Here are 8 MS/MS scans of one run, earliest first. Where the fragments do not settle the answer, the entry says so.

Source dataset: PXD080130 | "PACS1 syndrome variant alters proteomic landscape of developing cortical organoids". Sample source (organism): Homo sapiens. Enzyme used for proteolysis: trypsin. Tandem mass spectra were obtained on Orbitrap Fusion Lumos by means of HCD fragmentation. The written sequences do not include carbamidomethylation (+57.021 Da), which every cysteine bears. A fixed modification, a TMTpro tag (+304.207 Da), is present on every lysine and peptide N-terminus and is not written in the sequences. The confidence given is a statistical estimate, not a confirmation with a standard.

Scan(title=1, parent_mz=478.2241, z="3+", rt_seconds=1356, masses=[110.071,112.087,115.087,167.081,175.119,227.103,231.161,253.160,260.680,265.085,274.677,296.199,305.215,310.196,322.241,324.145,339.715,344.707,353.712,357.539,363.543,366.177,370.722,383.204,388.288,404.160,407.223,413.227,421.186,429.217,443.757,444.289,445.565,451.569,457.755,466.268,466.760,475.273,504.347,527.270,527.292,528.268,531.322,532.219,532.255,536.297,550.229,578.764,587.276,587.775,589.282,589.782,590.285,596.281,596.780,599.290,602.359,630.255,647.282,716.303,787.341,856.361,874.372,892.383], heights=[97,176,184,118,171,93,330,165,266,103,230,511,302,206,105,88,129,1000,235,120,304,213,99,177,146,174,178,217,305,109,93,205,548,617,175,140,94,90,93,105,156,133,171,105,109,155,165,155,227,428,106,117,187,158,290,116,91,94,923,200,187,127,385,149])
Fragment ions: 112.087 = imm R-NH3, 227.103 = PE internal, 231.161 = b1++, 265.085 = y2, 274.677 = b2++, 305.215 = intact tag, 310.196 = b3++, 324.145 = y5++, 344.707 = b4-H3PO4++, 383.204 = PER internal, 404.160 = y3-NH3, 421.186 = y3, 445.565 = parent-H3PO4+++, 457.755 = b6-H3PO4++, 531.322 = b2-NH3, 532.219 = y4-H2O, 550.229 = y4, 602.359 = b3-NH3, 630.255 = y5-NH3, 647.282 = y5, 716.303 = y6-H3PO4, 787.341 = y7-H3PO4, 874.372 = y8-H3PO4
Putative peptide: RSAS[Phospho]PERMD
Probability correct: 99%
Modifications: phosphorylation on S4; Formula: C48[13C]7H95N16[15N]2O22PS; Precursor error: +0.2 ppm; Observed mass: 1431.650 Da

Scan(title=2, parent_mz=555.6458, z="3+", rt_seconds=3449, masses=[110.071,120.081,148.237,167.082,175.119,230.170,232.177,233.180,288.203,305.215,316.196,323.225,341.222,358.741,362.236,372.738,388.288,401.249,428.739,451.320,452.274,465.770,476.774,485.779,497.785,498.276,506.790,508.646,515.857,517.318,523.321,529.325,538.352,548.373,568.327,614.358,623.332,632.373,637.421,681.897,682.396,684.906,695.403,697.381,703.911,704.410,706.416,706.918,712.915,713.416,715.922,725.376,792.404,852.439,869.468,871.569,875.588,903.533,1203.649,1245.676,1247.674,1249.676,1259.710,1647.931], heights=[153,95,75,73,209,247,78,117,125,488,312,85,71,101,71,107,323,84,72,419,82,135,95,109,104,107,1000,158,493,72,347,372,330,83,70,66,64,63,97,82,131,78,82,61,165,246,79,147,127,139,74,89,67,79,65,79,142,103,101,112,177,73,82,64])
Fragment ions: 305.215 = intact tag, 316.196 = b3-H3PO4++, 372.738 = b4-H3PO4++, 401.249 = b5-H3PO4++, 451.320 = y1, 465.770 = b6-H3PO4++, 538.352 = y2, 637.421 = y3
Putative peptide: RTS[Phospho]LGEVSK
Probability correct: 75%
Next best: RT[Phospho]SLGEVSK (confidence 25%)
Observed mass: 1663.916 Da

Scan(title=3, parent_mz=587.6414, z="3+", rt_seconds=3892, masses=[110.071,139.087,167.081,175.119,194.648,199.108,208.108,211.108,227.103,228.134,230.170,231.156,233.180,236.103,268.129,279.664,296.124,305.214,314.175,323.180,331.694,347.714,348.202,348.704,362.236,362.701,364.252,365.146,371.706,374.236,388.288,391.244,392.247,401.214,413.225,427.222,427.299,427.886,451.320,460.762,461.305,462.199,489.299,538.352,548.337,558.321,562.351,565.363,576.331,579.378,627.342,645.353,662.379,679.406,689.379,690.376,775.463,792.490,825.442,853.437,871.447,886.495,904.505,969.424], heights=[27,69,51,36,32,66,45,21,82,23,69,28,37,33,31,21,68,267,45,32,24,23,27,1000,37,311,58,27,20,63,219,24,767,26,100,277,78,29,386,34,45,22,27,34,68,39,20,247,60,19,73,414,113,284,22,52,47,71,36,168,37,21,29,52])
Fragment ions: 199.108 = PE-CO internal, 227.103 = PE internal, 228.134 = LN internal, 305.214 = intact tag, 331.694 = y3-NH3++, 364.252 = a1, 392.247 = b1, 451.320 = y1, 461.305 = a2, 489.299 = b2, 548.337 = a3, 558.321 = b3-H2O, 565.363 = y2, 576.331 = b3, 645.353 = b4-H3PO4, 662.379 = y3-NH3, 679.406 = y3, 775.463 = y4-NH3, 792.490 = y4, 871.447 = b6-H3PO4, 904.505 = y5-NH3, 969.424 = b6
Putative peptide: SPSS[Phospho]PELNNK
Probability correct: 95%
Modifications: phosphorylation on S4; Formula: C60[13C]14H124N15[15N]4O27P; Precursor error: +1.2 ppm; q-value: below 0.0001; Observed mass: 1759.902 Da

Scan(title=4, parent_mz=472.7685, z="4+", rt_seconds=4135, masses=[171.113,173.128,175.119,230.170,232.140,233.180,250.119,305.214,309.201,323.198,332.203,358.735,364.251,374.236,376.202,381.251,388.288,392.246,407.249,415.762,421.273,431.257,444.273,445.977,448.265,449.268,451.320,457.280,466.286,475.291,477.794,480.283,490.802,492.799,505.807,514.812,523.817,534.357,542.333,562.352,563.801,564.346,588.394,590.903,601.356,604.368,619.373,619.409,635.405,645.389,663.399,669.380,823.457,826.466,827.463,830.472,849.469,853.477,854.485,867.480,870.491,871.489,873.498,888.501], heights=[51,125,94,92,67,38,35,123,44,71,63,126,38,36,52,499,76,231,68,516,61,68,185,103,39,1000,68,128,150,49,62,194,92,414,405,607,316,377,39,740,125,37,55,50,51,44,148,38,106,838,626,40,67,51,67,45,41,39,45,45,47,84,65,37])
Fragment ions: 171.113 = GL internal, 175.119 = y1, 232.140 = y2, 305.214 = intact tag, 364.251 = a1, 376.202 = y7+++, 381.251 = y4++, 392.246 = b1, 415.762 = y5-H3PO4++, 421.273 = a2, 431.257 = b2-H2O, 449.268 = b2, 466.286 = y6-H3PO4++, 514.812 = y7-H3PO4++, 534.357 = a3, 562.352 = b3, 563.801 = y7++, 564.346 = y8-H3PO4++, 635.405 = a4, 645.389 = b4-H2O, 663.399 = b4
Putative peptide: SGLTVPTS[Phospho]PKGR
Probability correct: 98%
Modifications: phosphorylation on S8; Formula: C67[13C]14H141N18[15N]4O26P; Precursor error: -1.4 ppm; Observed mass: 1887.045 Da

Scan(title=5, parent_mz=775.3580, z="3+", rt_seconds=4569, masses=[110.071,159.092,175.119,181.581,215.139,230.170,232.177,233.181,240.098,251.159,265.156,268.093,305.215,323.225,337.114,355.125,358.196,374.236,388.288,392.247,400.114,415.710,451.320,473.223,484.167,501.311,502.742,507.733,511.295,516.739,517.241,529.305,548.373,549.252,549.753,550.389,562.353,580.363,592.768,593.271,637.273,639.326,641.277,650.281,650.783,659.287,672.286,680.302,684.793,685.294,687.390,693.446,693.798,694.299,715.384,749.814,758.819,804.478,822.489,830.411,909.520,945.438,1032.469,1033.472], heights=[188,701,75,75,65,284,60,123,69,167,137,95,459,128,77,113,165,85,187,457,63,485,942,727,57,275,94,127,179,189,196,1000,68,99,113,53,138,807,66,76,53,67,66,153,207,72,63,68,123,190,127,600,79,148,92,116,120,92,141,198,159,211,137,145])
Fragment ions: 110.071 = imm H, 159.092 = imm W, 265.156 = b2++, 305.215 = intact tag, 358.196 = b3++, 392.247 = b1, 415.710 = b4++, 451.320 = y1, 473.223 = b5++, 501.311 = a2, 507.733 = b6-H2O++, 511.295 = b2-H2O, 516.739 = b6++, 517.241 = b6++ iso1, 529.305 = b2, 562.353 = y2-H2O, 580.363 = y2, 659.287 = b9-H3PO4++, 687.390 = a3, 693.446 = y3, 715.384 = b3, 804.478 = y4-H2O, 822.489 = y4, 830.411 = b4, 909.520 = y5, 945.438 = b5, 1032.469 = b6, 1033.472 = b6 iso1
Putative peptide: SHWDDSTS[Phospho]DSELEK
Probability correct: 55%
Next best: SHWDDST[Phospho]SDSELEK (confidence 40%); SHWDDS[Phospho]TSDSELEK (confidence 5%)
Observed mass: 2323.052 Da

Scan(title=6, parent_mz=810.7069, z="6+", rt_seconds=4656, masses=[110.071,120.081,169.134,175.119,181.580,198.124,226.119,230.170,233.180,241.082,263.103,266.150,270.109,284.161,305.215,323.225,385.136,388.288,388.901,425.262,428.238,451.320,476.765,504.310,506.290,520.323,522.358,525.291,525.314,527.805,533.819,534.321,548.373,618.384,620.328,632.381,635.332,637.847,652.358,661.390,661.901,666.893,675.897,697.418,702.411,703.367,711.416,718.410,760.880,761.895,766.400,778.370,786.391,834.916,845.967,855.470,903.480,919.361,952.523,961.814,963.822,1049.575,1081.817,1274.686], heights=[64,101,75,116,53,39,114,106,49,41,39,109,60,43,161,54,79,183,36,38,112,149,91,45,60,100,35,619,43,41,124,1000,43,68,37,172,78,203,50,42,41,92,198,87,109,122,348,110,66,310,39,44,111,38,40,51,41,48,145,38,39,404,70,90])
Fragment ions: 110.071 = imm H, 120.081 = imm F, 175.119 = y1, 198.124 = PQ-CO internal, 226.119 = PQ internal, 263.103 = FD internal, 266.150 = PVS-H2O internal, 270.109 = PGD internal, 284.161 = PVS internal, 305.215 = intact tag, 385.136 = PGDD internal, 425.262 = y3, 428.238 = y7++, 476.765 = y8++, 506.290 = b3, 525.291 = y9++, 525.314 = b5-H2O++, 534.321 = b5++, 632.381 = b7++, 635.332 = b4, 637.847 = y11++, 661.390 = y5, 666.893 = b8-H2O++, 675.897 = b8++, 702.411 = b9-H2O++, 703.367 = y12++, 711.416 = b9++, 718.410 = y6, 760.880 = y13++, 845.967 = b12++, 855.470 = y7, 903.480 = b13++, 952.523 = y8, 1049.575 = y9, 1274.686 = y11
Putative peptide: GSGEKPVSAPGDDTES[Phospho]LHS[Phospho]QGEEEFDMPQPPHGHVLHR
Probability correct: 50%
Next best: GSGEKPVSAPGDDT[Phospho]ESLHS[Phospho]QGEEEFDMPQPPHGHVLHR (confidence 20%); GSGEKPVSAPGDDT[Phospho]ES[Phospho]LHSQGEEEFDMPQPPHGHVLHR (confidence 20%)
Observed mass: 4858.198 Da

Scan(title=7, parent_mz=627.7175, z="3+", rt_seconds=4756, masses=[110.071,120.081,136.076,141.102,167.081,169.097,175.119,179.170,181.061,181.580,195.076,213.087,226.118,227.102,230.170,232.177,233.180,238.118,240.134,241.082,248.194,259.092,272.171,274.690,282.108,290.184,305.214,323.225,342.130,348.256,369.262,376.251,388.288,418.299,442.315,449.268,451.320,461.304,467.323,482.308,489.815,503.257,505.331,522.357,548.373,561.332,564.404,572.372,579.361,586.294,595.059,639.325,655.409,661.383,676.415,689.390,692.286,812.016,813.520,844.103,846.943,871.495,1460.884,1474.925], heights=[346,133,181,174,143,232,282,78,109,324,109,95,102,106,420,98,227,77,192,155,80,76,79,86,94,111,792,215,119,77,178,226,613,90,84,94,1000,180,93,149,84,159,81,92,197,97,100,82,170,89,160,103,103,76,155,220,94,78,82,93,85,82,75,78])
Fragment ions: 305.214 = intact tag, 369.262 = b1++, 451.320 = y1, 467.323 = b3-H3PO4++, 505.331 = y2-NH3, 522.357 = y2, 595.059 = parent-H3PO4+++
Putative peptide: KLT[Phospho]LQSAK
Probability correct: 75%
Next best: KLTLQS[Phospho]AK (confidence 5%)
Observed mass: 1880.131 Da

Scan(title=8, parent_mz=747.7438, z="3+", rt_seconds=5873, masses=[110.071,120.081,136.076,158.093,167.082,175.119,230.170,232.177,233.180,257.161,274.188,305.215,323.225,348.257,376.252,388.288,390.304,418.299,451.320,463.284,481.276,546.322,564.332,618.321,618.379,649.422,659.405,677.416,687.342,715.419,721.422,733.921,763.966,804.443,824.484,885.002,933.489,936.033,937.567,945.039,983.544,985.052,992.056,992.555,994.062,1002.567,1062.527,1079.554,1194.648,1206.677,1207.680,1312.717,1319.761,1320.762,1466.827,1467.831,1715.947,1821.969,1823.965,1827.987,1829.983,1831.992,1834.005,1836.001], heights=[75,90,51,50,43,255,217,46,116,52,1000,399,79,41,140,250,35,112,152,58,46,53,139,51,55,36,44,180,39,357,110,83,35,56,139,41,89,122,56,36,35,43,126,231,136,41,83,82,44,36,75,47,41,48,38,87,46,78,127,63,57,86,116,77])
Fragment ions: 120.081 = imm F, 158.093 = y1-NH3, 175.119 = y1, 257.161 = y2-NH3, 274.188 = y2, 305.215 = intact tag, 348.257 = a1, 376.252 = b1, 463.284 = b2, 546.322 = b3-H2O, 564.332 = b3, 618.321 = y5, 649.422 = a4, 659.405 = b4-H2O, 677.416 = b4, 687.342 = y6-H3PO4, 733.921 = y10-H3PO4++, 824.484 = b5, 933.489 = y13++, 937.567 = b6, 1206.677 = y8-H3PO4, 1319.761 = y9-H3PO4, 1320.762 = y9-H3PO4 iso1, 1466.827 = y10-H3PO4
Putative peptide: ASTIFLSKS[Phospho]QTDVR
Probability correct: 80%
Next best: ASTIFLS[Phospho]KSQTDVR (confidence 15%)
Observed mass: 2240.210 Da